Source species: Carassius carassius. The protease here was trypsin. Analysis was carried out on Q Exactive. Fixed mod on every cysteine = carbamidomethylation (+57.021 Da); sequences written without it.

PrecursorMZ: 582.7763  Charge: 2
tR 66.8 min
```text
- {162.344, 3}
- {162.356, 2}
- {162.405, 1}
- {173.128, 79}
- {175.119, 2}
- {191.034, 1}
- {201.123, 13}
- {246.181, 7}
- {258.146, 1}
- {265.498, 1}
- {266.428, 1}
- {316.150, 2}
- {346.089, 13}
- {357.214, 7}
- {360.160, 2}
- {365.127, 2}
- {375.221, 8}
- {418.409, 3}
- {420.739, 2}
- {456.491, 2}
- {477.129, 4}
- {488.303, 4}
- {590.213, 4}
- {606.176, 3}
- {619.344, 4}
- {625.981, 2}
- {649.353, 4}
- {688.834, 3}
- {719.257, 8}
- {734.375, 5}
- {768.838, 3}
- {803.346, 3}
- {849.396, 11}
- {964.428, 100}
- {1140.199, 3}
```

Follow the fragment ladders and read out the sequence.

The precursor's neutral mass is 1163.538 Da, given m/z 582.7763 and charge 2+.

y ions, from the C-terminus, starting at water plus a proton (19.018):
y2 246.181: +227.163 = a gap consistent with K + V
y3 375.221: +129.040 = E
y4 488.303: +113.082 = L/I
y5 619.344: +131.041 = M
y6 734.375: +115.031 = D
y7 849.396: +115.021 = D
y8 964.428: +115.032 = D
The last y ion falls 200.12 short of MH+, which corresponds to a gap consistent with L/I + S, or T + V

b series, reading in from the N-terminus, initial value a proton (1.007):
b2 201.123: +200.116 = a gap consistent with L/I + S, or T + V
b3 316.150: +115.027 = D

What the steps support is {200.116}DDDMLE{227.163}; they leave the rest open. L = Leu or Ile.

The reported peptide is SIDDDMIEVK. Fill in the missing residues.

SI weighs 200.116, for the gap of 200.116.
VK weighs 227.163, for the gap of 227.163.
Its calculated mass is 1163.538 Da, and the precursor gives 1163.538.

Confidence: confident
Annotated peaks: y2 = 246.181, y3 = 375.221, y4 = 488.303, y5 = 619.344, y6 = 734.375, y7 = 849.396, y8 = 964.428, b2 = 201.123, b3 = 316.150, y3-H2O = 357.214, a2 = 173.128, int. DDD = 346.089, int. DMI = 360.160, int. DDDM = 477.129